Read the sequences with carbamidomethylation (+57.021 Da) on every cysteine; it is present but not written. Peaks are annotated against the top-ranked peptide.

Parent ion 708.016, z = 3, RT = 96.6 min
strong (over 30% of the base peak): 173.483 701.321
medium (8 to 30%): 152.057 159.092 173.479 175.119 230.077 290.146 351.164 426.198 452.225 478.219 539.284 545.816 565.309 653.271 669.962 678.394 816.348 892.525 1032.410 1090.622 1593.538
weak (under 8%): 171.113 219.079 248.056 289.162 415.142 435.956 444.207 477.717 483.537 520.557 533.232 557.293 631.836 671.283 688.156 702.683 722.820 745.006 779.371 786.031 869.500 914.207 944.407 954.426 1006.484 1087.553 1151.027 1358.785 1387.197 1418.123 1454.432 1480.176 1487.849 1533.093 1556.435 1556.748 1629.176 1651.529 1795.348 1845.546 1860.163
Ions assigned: 175.119 -> y1 +R; 289.162 -> y3 +GG; 452.225 -> y4 +Y; 565.309 -> y5 +I; 678.394 -> y6 +L; 892.525 -> y8 +TL; 1090.622 -> y10 +PT; 545.816 -> y10(2+); 671.283 -> b6; 1032.410 -> b9 +M(ox)VD; 722.820 -> b13(2+); 779.371 -> b14(2+) +L; 653.271 -> b6-H2O
Peptide call: EM(ox)HTGVM(ox)VDPTTLLIYGGR, 90%
Molecular formula: C91H148N24O30S2
Matched intensity: 24%
Cleavages seen: 8 of 18
Species: Chlamydomonas reinhardtii
Observed mass: 2121.026 Da
Residues whose order the peaks leave open: E1-V6, M7-D9, P10-T11, T12-L13
Probably mixed in: DNLTLWTSDMQDPAAGDDR, 3+, precursor 707.64. Ions: 230.077 -> b2; 290.146 -> y2; 444.207 -> b4; 533.232 -> y5; 557.293 -> b5; 701.321 -> y7; 816.348 -> y8; 944.407 -> y9

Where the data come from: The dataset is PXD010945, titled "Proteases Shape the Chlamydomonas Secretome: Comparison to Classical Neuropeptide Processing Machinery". Organism: Chlamydomonas reinhardtii. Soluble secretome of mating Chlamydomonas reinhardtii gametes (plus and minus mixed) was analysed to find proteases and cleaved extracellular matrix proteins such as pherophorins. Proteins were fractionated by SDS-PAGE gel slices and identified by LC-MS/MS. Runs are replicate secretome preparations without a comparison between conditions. Sample details: material: soluble secretome of mating gametes; extract: SDS-PAGE gel slice, tryptic digest. Proteins were proteolysed with trypsin. Instrument: Orbitrap Fusion (fragmentation by HCD).